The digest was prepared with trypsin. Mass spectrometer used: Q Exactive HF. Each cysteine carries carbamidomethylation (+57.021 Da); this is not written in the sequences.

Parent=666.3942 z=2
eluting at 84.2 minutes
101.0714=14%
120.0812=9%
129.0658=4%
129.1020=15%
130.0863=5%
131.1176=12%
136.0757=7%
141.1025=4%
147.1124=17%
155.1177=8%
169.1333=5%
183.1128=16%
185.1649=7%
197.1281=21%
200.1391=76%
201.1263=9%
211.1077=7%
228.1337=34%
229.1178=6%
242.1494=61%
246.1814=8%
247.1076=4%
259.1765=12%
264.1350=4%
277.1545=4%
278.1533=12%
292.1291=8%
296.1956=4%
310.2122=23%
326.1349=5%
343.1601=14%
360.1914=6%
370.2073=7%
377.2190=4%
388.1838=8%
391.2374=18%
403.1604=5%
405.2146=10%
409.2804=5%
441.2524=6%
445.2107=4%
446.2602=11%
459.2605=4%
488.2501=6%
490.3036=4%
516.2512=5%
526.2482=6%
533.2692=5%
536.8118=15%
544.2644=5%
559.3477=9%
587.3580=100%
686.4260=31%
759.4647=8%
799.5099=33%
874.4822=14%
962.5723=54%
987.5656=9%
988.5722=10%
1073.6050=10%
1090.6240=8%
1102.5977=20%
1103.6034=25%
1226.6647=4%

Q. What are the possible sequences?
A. GALQYLVPVLMK
How sure: 99%

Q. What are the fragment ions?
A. 147.11 y(1), 278.15 y(2), 391.24 y(3), 490.30 y(4), 587.36 y(5), 686.43 y(6), 799.51 y(7), 962.57 y(8), 1090.62 y(9), 129.07 b(2), 242.15 b(3), 370.21 b(4), 533.27 b(5), 129.10 y(1)-H2O, 130.09 y(1)-NH3, 1073.61 y(9)-NH3, 101.07 a(2), 169.13 internal-VP-CO, 197.13 internal-VP, 264.14 internal-QY-CO, 277.15 internal-YL, 292.13 internal-QY, 296.20 internal-VPV, 310.21 internal-LVP, 405.21 internal-LQY, 409.28 internal-LVPV, 441.25 internal-PVLM, 136.08 immonium Y

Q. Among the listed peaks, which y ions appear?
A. y1, y2, y3, y4, y5, y6, y7, y8 and y9.